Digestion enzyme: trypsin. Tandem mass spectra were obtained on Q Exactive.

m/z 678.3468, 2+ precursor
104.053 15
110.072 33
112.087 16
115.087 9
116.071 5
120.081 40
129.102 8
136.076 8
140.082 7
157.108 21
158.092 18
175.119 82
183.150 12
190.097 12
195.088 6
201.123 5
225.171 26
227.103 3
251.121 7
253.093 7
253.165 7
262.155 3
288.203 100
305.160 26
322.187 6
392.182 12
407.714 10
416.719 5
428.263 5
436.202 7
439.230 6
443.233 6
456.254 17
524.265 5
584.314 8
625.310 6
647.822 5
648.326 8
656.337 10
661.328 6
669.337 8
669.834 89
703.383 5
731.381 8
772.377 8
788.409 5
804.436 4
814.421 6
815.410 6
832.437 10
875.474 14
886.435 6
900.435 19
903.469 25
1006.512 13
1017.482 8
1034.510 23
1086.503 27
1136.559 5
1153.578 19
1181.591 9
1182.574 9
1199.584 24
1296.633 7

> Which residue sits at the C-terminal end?
R, arginine.

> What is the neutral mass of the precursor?
By the relation M = (m/z − 1.00728) × 2, M is 1354.679 Da.

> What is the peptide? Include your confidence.
- RIGEQFTAMFR - 0.99

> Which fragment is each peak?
{"y1": 175.12, "y2": 322.19, "y4": 524.27, "y5": 625.31, "y6": 772.38, "y7": 900.44, "y9": 1086.50, "y10": 1199.58, "b4": 456.25, "b5": 584.31, "b6": 731.38, "b7": 832.44, "b7++": 416.72, "b8": 903.47, "b9": 1034.51, "b10": 1181.59, "y1-H2O": 157.11, "y1-NH3": 158.09, "y2-NH3": 305.16, "y3-NH3": 436.20, "y10-NH3": 1182.57, "b2-NH3": 253.17, "b4-NH3": 439.23, "b7-H2O": 814.42, "b7-NH3": 815.41, "b7-H2O++": 407.71, "b8-NH3": 886.44, "b8-H2O++": 443.23, "b9-NH3": 1017.48, "a4": 428.26, "a6": 703.38, "a7": 804.44, "a8": 875.47, "a9": 1006.51, "a10": 1153.58, "parent-H2O++": 669.34, "parent-NH3++": 669.83, "imm(M)": 104.05, "imm(R-NH3)": 112.09, "imm(F)": 120.08}

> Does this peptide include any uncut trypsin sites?
Missed cleavages: 1; C-terminal to R1.